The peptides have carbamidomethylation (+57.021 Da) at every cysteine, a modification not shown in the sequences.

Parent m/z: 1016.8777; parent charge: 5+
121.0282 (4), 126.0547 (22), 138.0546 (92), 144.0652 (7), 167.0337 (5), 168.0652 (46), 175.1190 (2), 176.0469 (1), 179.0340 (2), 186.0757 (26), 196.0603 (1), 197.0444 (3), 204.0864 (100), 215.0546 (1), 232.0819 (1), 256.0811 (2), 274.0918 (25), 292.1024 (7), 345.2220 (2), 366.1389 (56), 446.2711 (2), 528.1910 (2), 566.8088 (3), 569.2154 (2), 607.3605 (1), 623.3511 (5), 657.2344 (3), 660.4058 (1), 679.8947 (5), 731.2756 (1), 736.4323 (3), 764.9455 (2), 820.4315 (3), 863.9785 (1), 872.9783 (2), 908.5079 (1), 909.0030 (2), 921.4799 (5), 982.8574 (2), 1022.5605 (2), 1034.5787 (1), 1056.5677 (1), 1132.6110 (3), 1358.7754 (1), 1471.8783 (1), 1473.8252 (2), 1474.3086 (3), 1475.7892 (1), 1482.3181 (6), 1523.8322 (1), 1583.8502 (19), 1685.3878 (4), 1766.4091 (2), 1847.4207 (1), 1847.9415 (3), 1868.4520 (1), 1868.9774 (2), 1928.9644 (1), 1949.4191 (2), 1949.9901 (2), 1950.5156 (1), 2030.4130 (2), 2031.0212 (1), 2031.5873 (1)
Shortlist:
#1 LSLHRPALEDLLLGSEAN[Glycan:HexNAc5Hex5NeuAc1]LTCTLTGLR	fairly confident
Modified residues: an N-glycan of composition HexNAc5Hex5NeuAc1 on N18 | Precursor error: +0.9 ppm | Intensity explained: 85% | Backbone bonds with an ion: 15 of 26 | Precursor neutral mass: 5079.352 Da
Peak assignments:
175.1190 → y(1)
345.2220 → y(3)
446.2711 → y(4)
660.4058 → y(6)
820.4315 → y(7)
921.4799 → y(8)
1034.5787 → y(9)
607.3605 → b(5)
1132.6110 → b(10)
566.8088 → b(10)(2+)
623.3511 → b(11)(2+)
1358.7754 → b(12)
679.8947 → b(12)(2+)
1471.8783 → b(13)
736.4323 → b(13)(2+)
764.9455 → b(14)(2+)
872.9783 → b(16)(2+)
908.5079 → b(17)(2+)
863.9785 → b(16)-H2O(2+)
138.0546 → oxonium HexNAc fragment
144.0652 → oxonium HexNAc fragment
168.0652 → oxonium HexNAc-2H2O
186.0757 → oxonium HexNAc-H2O
204.0864 → oxonium HexNAc
274.0918 → oxonium NeuAc-H2O
292.1024 → oxonium NeuAc
366.1389 → oxonium HexHexNAc
528.1910 → oxonium Hex2HexNAc
657.2344 → oxonium HexHexNAcNeuAc
1482.3181 → Y0(2+)
1583.8502 → Y1(2+)
1685.3878 → Y2(2+)
1766.4091 → Y3(2+)
1847.4207 → Y4(2+)
909.0030 → b(17)(2+) M+1

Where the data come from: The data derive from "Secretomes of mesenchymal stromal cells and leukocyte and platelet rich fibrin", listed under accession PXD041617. The analysed material came from Homo sapiens. Protease for the digest: trypsin. Mass spectrometer: LTQ Orbitrap Elite. Fragmentation method: HCD.